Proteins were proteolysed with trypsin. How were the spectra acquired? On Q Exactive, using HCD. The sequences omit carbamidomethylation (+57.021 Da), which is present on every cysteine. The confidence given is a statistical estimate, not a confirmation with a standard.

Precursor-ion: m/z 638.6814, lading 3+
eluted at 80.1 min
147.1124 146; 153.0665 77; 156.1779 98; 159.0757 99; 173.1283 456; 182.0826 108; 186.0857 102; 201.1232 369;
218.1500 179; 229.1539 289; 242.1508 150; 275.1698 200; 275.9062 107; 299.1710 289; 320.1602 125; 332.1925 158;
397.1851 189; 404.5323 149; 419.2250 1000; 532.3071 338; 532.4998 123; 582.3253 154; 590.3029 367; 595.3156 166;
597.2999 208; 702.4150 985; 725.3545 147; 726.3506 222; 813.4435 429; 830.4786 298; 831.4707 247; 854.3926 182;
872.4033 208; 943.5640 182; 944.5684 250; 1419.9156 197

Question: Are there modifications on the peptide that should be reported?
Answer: Modifications to report: none.

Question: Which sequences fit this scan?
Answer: TGAGAGSIGAEVLQGLISGGAK
Chance of being right: 99%

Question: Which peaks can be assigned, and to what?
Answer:
| m/z | ion |
|---|---|
| 147.1124 | y1 |
| 159.0757 | b2 |
| 186.0857 | int. QG |
| 201.1232 | y2-NH3 |
| 218.1500 | y2 |
| 242.1508 | int. LQ |
| 275.1698 | y3 |
| 299.1710 | int. LQG |
| 332.1925 | y4 |
| 397.1851 | b6-H2O |
| 419.2250 | y5 |
| 532.3071 | y6 |
| 597.2999 | b8-H2O |
| 702.4150 | y8 |
| 725.3545 | b10-H2O |
| 813.4435 | y9-NH3 |
| 830.4786 | y9 |
| 854.3926 | b11-H2O |
| 872.4033 | b11 |
| 943.5640 | y10 |

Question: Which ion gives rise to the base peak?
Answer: What appears at m/z 419.2250 is y5, namely the last 5 residues (SGGAK), charge 1+.

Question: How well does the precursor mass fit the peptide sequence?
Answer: That is an error of +0.3 ppm, since the calculated m/z is 638.6812.

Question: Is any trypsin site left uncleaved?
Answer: No missed sites.